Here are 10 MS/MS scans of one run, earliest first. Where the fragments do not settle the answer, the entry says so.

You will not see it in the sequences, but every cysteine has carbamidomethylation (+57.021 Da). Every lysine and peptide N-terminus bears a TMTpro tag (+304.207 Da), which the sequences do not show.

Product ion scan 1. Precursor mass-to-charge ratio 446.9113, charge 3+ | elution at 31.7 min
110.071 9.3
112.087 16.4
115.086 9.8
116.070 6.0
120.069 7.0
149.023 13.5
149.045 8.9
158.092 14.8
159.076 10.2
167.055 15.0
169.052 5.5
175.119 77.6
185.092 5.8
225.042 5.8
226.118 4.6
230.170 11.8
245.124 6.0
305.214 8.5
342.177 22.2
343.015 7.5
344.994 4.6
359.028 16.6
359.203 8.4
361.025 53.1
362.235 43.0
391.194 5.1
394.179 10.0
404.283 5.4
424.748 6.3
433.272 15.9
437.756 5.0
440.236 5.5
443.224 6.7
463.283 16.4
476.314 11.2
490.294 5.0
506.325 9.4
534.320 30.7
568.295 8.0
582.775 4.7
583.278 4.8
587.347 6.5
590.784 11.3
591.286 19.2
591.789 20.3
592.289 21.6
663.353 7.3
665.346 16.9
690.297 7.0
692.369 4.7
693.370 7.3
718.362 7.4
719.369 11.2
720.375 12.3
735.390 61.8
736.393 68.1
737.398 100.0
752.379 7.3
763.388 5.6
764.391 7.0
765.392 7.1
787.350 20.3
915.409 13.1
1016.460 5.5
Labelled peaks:
* 110.071 = imm H
* 112.087 = imm R-NH3
* 158.092 = y1-NH3
* 175.119 = y1
* 305.214 = intact tag
* 362.235 = b1
* 440.236 = y3
* 568.295 = y4
* 587.347 = b3
* 665.346 = y5
* 752.379 = y6
Possible identities: {"GPQSPQQHR": "99%"}
Modifications: only the fixed ones
Matched intensity: 22%
Order not fixed by the main ion series: P2-Q3, Q7-H8

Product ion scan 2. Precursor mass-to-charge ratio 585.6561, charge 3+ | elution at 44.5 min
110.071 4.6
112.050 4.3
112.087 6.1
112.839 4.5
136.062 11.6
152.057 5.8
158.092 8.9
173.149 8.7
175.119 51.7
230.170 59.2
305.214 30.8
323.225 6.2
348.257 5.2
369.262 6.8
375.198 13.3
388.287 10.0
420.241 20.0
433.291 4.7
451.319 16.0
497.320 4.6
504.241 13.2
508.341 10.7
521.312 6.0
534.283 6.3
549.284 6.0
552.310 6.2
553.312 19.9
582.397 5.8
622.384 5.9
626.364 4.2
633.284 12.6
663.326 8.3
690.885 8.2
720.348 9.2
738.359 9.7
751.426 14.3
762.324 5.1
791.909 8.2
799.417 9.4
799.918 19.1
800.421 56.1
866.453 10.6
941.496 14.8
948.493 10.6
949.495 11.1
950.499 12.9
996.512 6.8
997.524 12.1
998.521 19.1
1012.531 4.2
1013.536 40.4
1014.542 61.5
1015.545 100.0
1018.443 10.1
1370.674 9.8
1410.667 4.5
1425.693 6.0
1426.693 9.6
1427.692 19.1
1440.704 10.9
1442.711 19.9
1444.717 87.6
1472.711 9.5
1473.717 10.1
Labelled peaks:
* 112.087 = imm R-NH3
* 158.092 = y1-NH3
* 175.119 = y1
* 305.214 = intact tag
* 369.262 = b1++
* 375.198 = y3
* 433.291 = b2++
* 497.320 = b3++
* 504.241 = y4
* 626.364 = b5++
* 633.284 = y5
* 690.885 = b6++
* 762.324 = y6
* 1018.443 = y8
Possible identities: {"KQQEEEAER": "90%"}
Modifications: only the fixed ones
Matched intensity: 18%
Order not fixed by the main ion series: A7-E8

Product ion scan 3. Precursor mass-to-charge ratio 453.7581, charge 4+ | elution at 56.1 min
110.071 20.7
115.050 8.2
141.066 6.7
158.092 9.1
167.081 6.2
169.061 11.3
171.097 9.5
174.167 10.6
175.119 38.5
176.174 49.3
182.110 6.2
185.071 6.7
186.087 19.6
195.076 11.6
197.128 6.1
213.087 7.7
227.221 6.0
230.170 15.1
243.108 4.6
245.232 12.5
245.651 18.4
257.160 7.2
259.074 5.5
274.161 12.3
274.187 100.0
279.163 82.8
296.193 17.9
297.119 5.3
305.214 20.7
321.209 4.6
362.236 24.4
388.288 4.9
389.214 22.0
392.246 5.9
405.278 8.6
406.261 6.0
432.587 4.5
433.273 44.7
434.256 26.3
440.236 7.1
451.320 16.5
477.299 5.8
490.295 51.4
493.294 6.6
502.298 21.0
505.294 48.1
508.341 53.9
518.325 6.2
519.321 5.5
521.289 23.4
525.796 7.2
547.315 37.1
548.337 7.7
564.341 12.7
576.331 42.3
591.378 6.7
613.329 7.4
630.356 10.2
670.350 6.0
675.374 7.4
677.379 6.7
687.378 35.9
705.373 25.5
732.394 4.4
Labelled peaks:
* 305.214 = intact tag
* 392.246 = b1
* 451.320 = y1
* 493.294 = a2
* 521.289 = b2
* 525.796 = y6++
Possible identities: {"SEIQAEQDRK": "70%"}

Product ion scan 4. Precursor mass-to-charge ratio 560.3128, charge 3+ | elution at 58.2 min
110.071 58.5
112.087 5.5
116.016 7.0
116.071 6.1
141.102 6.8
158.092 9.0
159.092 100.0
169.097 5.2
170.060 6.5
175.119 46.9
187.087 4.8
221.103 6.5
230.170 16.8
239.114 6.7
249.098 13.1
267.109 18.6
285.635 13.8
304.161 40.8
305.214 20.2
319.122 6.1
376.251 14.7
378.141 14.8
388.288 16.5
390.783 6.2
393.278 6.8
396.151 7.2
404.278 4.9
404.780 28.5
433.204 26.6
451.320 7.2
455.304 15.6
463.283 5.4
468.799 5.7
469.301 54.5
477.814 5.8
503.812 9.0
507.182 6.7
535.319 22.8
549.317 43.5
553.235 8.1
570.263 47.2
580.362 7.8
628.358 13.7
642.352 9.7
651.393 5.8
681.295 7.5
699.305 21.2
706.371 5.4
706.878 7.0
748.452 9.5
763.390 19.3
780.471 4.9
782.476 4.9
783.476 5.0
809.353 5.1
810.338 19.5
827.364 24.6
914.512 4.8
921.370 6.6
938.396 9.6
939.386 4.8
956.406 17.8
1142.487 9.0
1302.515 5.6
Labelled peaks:
* 305.214 = intact tag
* 451.320 = y1
* 463.283 = b2
* 580.362 = y2
* 651.393 = y3
* 706.371 = b4
* 748.452 = y4
* 763.390 = b5
Possible identities: {"SAQDGPAPAEK": "85%"}
Modifications: only the fixed ones
Matched intensity: 8%
Order not fixed by the main ion series: S1-A2, Q3-D4, P6-A7
Further peaks fit a co-eluting peptide: AKECWEQEHEER [z=4] - y1 175.119, y2 304.161, y3 433.204, y4 570.263, y5 699.305, y6 827.364, y7 956.406, y8 1142.487, y9 1302.515

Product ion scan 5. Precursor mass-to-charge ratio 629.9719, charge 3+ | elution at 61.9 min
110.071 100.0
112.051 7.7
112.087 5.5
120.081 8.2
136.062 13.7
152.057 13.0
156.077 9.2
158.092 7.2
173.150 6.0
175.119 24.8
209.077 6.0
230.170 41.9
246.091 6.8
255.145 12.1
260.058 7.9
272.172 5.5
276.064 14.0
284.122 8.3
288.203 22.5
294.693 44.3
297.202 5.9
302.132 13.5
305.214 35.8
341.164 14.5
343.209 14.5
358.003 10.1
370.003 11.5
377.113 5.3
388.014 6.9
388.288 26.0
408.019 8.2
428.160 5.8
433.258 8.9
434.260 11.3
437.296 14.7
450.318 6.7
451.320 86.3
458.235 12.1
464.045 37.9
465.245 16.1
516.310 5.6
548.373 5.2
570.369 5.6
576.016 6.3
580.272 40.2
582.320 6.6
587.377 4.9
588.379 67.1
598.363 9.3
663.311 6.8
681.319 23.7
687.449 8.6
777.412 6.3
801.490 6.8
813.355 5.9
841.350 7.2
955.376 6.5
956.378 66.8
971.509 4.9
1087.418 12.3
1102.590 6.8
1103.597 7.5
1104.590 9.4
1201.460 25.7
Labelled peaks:
* 110.071 = imm H
* 246.091 = internal-MN
* 276.064 = internal-CD
* 294.693 = y2++
* 305.214 = intact tag
* 377.113 = internal-DTC
* 451.320 = y1
* 465.245 = b1
* 570.369 = y2-H2O
* 580.272 = b2
* 588.379 = y2
* 663.311 = b3-H2O
* 681.319 = b3
* 687.449 = y3
* 801.490 = y4
* 813.355 = a4
* 841.350 = b4
* 956.378 = b5
* 1087.418 = b6
* 1201.460 = b7
Possible identities: {"CDTCDMNVHK": "99%"}
Modifications: only the fixed ones
Matched intensity: 55%
Order not fixed by the main ion series: none

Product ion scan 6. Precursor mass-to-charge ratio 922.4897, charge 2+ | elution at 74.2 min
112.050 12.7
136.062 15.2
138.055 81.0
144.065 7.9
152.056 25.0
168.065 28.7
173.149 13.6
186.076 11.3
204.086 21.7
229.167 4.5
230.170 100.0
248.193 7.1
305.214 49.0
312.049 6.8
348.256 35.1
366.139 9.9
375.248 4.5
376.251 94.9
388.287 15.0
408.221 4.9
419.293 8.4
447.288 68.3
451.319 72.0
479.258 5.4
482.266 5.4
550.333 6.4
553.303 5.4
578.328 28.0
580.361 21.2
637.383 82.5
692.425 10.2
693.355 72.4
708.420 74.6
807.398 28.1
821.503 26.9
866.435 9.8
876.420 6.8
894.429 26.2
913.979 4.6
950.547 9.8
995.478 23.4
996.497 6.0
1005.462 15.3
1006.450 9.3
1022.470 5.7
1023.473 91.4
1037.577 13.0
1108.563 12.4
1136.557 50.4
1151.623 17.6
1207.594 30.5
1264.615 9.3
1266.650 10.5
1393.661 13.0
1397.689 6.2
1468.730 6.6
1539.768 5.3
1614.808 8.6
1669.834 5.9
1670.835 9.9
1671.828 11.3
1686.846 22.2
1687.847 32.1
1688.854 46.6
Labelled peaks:
* 305.214 = intact tag
* 348.256 = a1
* 376.251 = b1
* 419.293 = a2
* 447.288 = b2
* 451.319 = y1
* 550.333 = a3
* 578.328 = b3
* 580.361 = y2
* 637.383 = y3
* 693.355 = b4
* 708.420 = y4
* 807.398 = b5
* 821.503 = y5
* 866.435 = a6
* 876.420 = b6-H2O
* 894.429 = b6
* 913.979 = precursor-NH3++
* 950.547 = y6
* 995.478 = a7
* 1005.462 = b7-H2O
* 1006.450 = b7-NH3
* 1023.473 = b7
* 1037.577 = y7
* 1108.563 = a8
* 1136.557 = b8
* 1151.623 = y8
* 1207.594 = b9
* 1264.615 = b10
* 1266.650 = y9
* 1393.661 = b11
* 1397.689 = y10
* 1468.730 = y11
Possible identities: {"AAMDNSEIAGEK": "99%"}
Modifications: only the fixed ones
Matched intensity: 65%
Order not fixed by the main ion series: none

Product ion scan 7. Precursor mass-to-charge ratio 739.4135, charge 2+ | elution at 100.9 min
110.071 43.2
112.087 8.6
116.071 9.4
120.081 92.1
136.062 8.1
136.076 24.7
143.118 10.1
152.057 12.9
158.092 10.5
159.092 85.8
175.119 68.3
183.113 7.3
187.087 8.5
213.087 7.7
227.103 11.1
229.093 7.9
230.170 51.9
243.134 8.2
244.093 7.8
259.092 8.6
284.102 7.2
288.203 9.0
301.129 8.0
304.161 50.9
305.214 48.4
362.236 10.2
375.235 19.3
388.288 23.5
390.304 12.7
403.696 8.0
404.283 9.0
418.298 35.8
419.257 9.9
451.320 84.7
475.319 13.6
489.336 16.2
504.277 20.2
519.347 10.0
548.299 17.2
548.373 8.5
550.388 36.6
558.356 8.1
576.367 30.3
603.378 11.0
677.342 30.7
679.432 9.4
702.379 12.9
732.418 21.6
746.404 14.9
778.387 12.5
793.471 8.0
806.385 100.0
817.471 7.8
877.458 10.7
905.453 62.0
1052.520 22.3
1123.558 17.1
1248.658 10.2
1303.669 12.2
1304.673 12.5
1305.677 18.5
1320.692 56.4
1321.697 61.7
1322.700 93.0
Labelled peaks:
* 112.087 = imm R-NH3
* 158.092 = y1-NH3
* 175.119 = y1
* 288.203 = y2
* 305.214 = intact tag
* 362.236 = b1
* 375.235 = y3
* 475.319 = b2
* 504.277 = y4
* 603.378 = b3
* 732.418 = b4
* 746.404 = y6
Possible identities: {"GLQEIEESLR": "90%"}
Modifications: only the fixed ones
Matched intensity: 16%
Order not fixed by the main ion series: I5-E6
Further peaks fit a co-eluting peptide: NEEEVFAWNNEVK [z=3] - y1 451.320, b2 548.299, y2 550.388, b3 677.342, y3 679.432, y4 793.471, b4 806.385, b5 905.453, b6 1052.520, b7 1123.558

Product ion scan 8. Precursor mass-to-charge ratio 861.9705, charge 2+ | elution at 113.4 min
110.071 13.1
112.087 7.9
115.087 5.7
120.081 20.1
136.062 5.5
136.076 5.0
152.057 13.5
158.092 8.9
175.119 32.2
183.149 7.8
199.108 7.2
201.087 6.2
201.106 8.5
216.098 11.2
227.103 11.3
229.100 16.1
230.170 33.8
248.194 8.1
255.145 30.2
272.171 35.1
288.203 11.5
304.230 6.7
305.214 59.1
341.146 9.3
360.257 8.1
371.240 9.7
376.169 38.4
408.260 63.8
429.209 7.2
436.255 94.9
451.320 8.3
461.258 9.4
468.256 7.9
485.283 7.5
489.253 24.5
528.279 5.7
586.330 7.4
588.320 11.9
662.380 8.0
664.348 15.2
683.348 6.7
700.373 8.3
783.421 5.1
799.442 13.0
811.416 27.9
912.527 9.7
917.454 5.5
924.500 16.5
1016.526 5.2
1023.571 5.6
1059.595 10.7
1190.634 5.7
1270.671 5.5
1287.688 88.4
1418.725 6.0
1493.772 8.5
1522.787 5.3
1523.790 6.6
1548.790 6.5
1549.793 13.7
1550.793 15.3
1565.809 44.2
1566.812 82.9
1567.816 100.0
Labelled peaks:
* 112.087 = imm R-NH3
* 120.081 = imm F
* 158.092 = y1-NH3
* 175.119 = y1
* 201.106 = internal-PM-CO
* 216.098 = internal-NT
* 229.100 = internal-PM
* 255.145 = y2-NH3
* 272.171 = y2
* 305.214 = intact tag
* 371.240 = y3
* 376.169 = internal-PMF
* 408.260 = a1
* 429.209 = internal-VNTN
* 436.255 = b1
* 468.256 = y4-NH3
* 485.283 = y4
* 489.253 = internal-PMFI
* 586.330 = y5
* 588.320 = internal-PMFIV
* 664.348 = b3
* 683.348 = y6-NH3
* 700.373 = y6
* 783.421 = a4
* 799.442 = y7
* 811.416 = b4
* 912.527 = y8
* 924.500 = b5
* 1023.571 = b6
* 1059.595 = y9
* 1190.634 = y10
* 1270.671 = y11-NH3
* 1287.688 = y11
Possible identities: {"MPMFIVNTNVPR": "99%"}
Modifications: only the fixed ones
Matched intensity: 60%
Order not fixed by the main ion series: none

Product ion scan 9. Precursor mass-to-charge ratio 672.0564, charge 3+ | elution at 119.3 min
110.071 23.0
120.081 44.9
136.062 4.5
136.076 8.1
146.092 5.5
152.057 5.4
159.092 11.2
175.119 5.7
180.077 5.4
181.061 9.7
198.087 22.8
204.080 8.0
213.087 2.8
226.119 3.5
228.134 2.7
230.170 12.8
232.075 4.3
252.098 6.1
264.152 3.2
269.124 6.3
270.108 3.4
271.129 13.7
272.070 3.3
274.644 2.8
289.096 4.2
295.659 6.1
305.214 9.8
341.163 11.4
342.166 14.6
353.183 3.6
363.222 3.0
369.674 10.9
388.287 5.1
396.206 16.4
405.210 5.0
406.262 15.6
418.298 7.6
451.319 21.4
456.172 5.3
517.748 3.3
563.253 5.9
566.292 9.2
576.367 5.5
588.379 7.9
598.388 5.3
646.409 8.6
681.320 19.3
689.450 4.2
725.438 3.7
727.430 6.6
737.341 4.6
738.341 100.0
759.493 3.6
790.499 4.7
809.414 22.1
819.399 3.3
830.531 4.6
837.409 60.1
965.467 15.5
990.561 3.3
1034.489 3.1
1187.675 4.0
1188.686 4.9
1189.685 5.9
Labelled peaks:
* 110.071 = imm H
* 159.092 = imm W
* 305.214 = intact tag
* 363.222 = y3++
* 418.298 = b1
* 451.319 = y1
* 588.379 = y2
* 646.409 = b3
* 725.438 = y3
* 759.493 = b4
* 830.531 = b5
* 990.561 = b6
Possible identities: {"LLDIACWIHHK": "90%"}
Modifications: only the fixed ones
Matched intensity: 16%
Order not fixed by the main ion series: L2-D3, W7-I8

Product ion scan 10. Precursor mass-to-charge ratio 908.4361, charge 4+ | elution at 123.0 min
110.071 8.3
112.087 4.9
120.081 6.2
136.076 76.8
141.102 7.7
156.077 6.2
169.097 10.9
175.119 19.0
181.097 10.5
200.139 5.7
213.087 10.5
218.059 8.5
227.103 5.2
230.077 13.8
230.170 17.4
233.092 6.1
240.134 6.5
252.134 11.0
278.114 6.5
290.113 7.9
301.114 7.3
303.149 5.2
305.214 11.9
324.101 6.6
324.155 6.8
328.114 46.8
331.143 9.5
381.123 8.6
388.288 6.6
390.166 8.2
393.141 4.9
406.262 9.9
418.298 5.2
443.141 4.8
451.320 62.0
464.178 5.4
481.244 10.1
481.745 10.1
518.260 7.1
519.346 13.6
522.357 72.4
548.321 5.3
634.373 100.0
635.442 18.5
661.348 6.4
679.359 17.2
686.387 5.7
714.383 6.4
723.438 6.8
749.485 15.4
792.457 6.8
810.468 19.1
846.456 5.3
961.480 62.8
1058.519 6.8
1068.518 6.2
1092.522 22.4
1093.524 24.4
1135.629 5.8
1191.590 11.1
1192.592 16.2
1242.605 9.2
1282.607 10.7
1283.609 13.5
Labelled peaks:
* 136.076 = imm Y
* 213.087 = internal-DP
* 218.059 = internal-CG
* 230.077 = internal-DN
* 278.114 = internal-NY
* 301.114 = internal-DNA
* 305.214 = intact tag
* 324.101 = internal-YC
* 328.114 = internal-DPD
* 331.143 = internal-CGI
* 381.123 = internal-YCG
* 393.141 = internal-YDN
* 406.262 = b1
* 443.141 = internal-DPDD
* 451.320 = y1
* 464.178 = internal-YDNA
* 519.346 = b2
* 522.357 = y2
* 634.373 = b3
* 635.442 = y3
* 749.485 = y4
* 846.456 = b5
* 961.480 = b6
* 1092.522 = b7
* 1093.524 = b7 13C
* 1191.590 = b8
* 1192.592 = b8 13C
Possible identities: {"TLDPDDMVYCGIYDNALDNDNYNLAK": "90%"}
Modifications: only the fixed ones
Matched intensity: 67%
Order not fixed by the main ion series: P4-D5, Y9-Y22

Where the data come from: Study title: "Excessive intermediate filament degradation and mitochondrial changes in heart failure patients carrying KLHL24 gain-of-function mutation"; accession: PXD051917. Taxon: Homo sapiens. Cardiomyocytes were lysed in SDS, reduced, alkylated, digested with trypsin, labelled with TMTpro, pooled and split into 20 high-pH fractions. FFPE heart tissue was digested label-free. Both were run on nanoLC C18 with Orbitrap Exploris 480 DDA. Cleaved with trypsin. Instrument used: Orbitrap Exploris 480. Fragmentation used: HCD.